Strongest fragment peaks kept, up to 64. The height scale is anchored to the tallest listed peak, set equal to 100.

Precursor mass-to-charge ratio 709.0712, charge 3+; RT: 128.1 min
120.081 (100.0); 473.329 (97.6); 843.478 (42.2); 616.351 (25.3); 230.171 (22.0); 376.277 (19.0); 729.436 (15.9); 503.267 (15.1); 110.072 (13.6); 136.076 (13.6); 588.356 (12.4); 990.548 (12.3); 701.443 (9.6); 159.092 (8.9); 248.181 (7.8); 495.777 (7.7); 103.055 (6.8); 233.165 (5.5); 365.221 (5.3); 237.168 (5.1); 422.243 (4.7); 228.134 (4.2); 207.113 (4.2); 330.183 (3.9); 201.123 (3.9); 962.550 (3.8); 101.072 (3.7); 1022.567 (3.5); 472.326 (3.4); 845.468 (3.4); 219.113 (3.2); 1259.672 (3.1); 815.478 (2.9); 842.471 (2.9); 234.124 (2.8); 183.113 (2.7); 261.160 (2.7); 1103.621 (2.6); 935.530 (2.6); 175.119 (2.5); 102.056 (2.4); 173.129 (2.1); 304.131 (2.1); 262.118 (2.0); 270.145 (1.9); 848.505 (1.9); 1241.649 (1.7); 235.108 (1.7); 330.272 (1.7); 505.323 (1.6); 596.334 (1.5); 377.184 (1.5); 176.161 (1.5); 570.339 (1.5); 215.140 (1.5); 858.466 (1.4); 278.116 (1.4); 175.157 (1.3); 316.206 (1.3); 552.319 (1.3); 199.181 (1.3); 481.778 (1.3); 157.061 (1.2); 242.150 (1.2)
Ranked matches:
#1 [TMT6plex]-GTDLLNFLSSFIDPK[TMT6plex] - 0.99
Molecular formula: C93[13C]8H159N19[15N]2O28 | Calculated monoisotopic mass: 2124.1873 Da | Precursor error: +2.1 ppm | Intensity explained: 77% | Bonds covered: 11 of 14 | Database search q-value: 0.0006 | From protein: Apolipoprotein A-II (APOA2, P81644) | Protein positions: 80-94 | Neutral mass: 2124.192 Da | Specificity: one end was not made by the enzyme
Identified fragments: [(120.081, "imm(F)"), (473.329, "y(2)"), (843.478, "b(6)"), (616.351, "b(4)"), (230.171, "whole tag"), (376.277, "y(1)"), (729.436, "b(5)"), (503.267, "b(3)"), (588.356, "y(3)"), (990.548, "b(7)"), (701.443, "y(4)"), (233.165, "int FL-28"), (237.168, "y(2)(2+)"), (228.134, "int LN"), (207.113, "int SF-28"), (201.123, "int LS"), (962.550, "a(7)"), (1022.567, "y(7)"), (815.478, "a(6)"), (234.124, "int NF-28"), (183.113, "int LS-18"), (261.160, "int FL"), (1103.621, "b(8)"), (173.129, "int LS-28"), (262.118, "int NF"), (848.505, "y(5)"), (235.108, "int SF")]

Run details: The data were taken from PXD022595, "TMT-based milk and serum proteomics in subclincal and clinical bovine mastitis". The material is from Bos taurus. Experimental condition: material: serum. Enzyme used for proteolysis: trypsin. For these measurements the instrument was Q Exactive.